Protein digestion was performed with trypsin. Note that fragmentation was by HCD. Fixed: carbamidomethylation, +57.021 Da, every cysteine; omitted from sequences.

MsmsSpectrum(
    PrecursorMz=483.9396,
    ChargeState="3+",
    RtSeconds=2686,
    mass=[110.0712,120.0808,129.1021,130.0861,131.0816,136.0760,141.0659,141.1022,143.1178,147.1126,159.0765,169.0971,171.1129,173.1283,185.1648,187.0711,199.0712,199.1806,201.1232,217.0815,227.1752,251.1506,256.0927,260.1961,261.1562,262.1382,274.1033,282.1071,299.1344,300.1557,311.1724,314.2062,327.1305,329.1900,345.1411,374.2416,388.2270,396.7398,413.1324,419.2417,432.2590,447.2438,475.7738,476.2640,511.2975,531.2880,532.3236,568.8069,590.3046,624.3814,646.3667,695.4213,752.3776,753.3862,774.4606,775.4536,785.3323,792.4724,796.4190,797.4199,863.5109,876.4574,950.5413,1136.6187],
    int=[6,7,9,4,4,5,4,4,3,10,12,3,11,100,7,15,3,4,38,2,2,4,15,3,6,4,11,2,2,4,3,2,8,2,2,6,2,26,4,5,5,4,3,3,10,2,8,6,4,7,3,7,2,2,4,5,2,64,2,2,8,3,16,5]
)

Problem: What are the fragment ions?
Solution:
y1+ +K: 147.1126
y2+ +N: 261.1562
y2++: 131.0816
y3+ +L: 374.2416
y4+ +H: 511.2975
y5+ +L: 624.3814
y6+ +A: 695.4213
y7+ +P: 792.4724
y7++: 396.7398
y8+ +A: 863.5109
y8++: 432.2590
y9+ +S: 950.5413
y9++: 475.7738
y11++ +GE: 568.8069
b2+ +SL: 201.1232
b3+ +L: 314.2062
y1-H2O+: 129.1021
y1-NH3+: 130.0861
y7-NH3+: 775.4536
y7-NH3++: 388.2270
y10-H2O++: 531.2880
a2+: 173.1283
int SA-H2O: 141.0659
int AP-CO: 141.1022
int LG-CO: 143.1178
int SA: 159.0765
int AP: 169.0971
int LG: 171.1129
int GE: 187.0711
int ES-H2O: 199.0712
int LL-CO: 199.1806
int ES: 217.0815
int LL: 227.1752
int LH: 251.1506
int GES-H2O: 256.0927
int GES: 274.1033
int LGE: 300.1557
int GESA: 345.1411
int PALH: 419.2417
int PALHL: 532.3236
int PALHLN: 646.3667
H immonium: 110.0712

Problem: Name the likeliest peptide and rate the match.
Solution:
1) SLLGESAPALHLNK, confident